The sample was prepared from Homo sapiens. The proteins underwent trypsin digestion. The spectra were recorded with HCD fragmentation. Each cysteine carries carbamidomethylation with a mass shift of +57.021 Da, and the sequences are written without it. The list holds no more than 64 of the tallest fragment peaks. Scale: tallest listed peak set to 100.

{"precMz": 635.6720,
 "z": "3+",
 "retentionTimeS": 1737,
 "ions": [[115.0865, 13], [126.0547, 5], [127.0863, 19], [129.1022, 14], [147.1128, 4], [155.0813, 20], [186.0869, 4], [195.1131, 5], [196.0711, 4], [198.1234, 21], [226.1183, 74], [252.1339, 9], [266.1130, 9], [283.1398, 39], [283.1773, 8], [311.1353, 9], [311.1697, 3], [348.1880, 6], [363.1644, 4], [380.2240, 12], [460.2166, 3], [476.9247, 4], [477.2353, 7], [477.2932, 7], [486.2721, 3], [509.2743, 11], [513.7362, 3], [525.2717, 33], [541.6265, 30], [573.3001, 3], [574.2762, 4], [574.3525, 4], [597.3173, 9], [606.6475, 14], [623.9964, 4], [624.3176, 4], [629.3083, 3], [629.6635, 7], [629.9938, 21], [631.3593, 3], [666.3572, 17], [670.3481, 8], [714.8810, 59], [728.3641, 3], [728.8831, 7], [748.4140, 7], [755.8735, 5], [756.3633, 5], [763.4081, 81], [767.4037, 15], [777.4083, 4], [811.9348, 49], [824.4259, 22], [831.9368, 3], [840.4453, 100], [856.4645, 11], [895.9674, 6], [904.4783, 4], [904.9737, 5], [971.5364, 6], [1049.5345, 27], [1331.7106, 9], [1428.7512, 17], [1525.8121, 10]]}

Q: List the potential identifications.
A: PQGPPPPGKPQGPPPQGGSK (99%)

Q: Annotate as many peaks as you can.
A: 840.4453 [y18^2+], 763.4081 [y16^2+], 226.1183 [b2], 714.8810 [y15^2+], 811.9348 [y17^2+], 283.1398 [b3], 525.2717 [y11^2+], 541.6265 [y17^3+], 1049.5345 [y11], 824.4259 [y9], 629.9938 [parent-NH3^3+], 198.1234 [a2], 155.0813 [internal-GP], 127.0863 [internal-GP-CO], 666.3572 [y14^2+], 1428.7512 [y15], 767.4037 [y8], 129.1022 [y1-H2O], 856.4645 [b9], 1525.8121 [y16], 266.1130 [b3-NH3], 1331.7106 [y14], 252.1339 [internal-GPP], 670.3481 [y7], 283.1773 [internal-PGK], 629.6635 [parent-H2O^3+], 895.9674 [y19-NH3^2+], 348.1880 [y4], 195.1131 [internal-PP], 904.9737 [y19^2+ M+1], 363.1644 [b4-NH3], 186.0869 [internal-QG], 904.4783 [y19^2+], 147.1128 [y1], 728.3641 [b8], 831.9368 [y18-NH3^2+], 573.3001 [y6], 460.2166 [b5-NH3]